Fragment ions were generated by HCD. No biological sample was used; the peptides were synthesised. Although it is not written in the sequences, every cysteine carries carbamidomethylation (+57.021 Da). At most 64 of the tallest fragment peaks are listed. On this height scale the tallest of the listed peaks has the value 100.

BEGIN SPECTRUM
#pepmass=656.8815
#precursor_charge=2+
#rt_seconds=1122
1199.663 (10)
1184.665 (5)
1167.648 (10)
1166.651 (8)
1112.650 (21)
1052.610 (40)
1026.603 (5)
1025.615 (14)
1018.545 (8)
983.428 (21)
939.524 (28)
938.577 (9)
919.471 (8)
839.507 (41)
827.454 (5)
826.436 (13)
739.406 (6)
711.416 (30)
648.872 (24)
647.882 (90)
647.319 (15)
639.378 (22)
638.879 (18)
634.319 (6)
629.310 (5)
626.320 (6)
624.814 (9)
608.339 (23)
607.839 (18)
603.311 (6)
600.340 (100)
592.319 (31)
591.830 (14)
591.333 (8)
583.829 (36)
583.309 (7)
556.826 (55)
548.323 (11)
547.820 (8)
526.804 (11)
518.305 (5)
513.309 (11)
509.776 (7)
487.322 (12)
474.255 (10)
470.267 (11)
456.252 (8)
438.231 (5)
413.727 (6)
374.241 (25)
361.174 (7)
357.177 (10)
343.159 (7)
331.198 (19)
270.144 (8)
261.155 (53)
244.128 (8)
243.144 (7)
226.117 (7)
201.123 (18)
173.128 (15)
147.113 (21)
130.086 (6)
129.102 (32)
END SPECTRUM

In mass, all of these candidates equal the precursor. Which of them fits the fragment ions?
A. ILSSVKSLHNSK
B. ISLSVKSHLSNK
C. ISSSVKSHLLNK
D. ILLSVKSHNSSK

C, that is, ISSSVKSHLLNK. Series b and y, matched ions: 5 for A, 11 for B, 23 for C and 5 for D.

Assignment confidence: 0.99
Fragment matches:
147.113 y1
261.155 y2
374.241 y3
487.322 y4
711.416 y6
839.507 y7
938.577 y8
1025.615 y9
513.309 y9++
1112.650 y10
556.826 y10++
1199.663 y11
600.340 y11++
201.123 b2
474.255 b5
826.436 b8
413.727 b8++
939.524 b9
470.267 b9++
1052.610 b10
526.804 b10++
1166.651 b11
583.829 b11++
129.102 y1-H2O
130.086 y1-NH3
243.144 y2-H2O
244.128 y2-NH3
547.820 y10-H2O++
591.333 y11-H2O++
591.830 y11-NH3++
270.144 b3-H2O
357.177 b4-H2O
456.252 b5-H2O
173.128 a2
647.882 p-H2O++
361.174 SSSV internal
548.323 y10-H2O++ M+1
1167.648 b11 M+1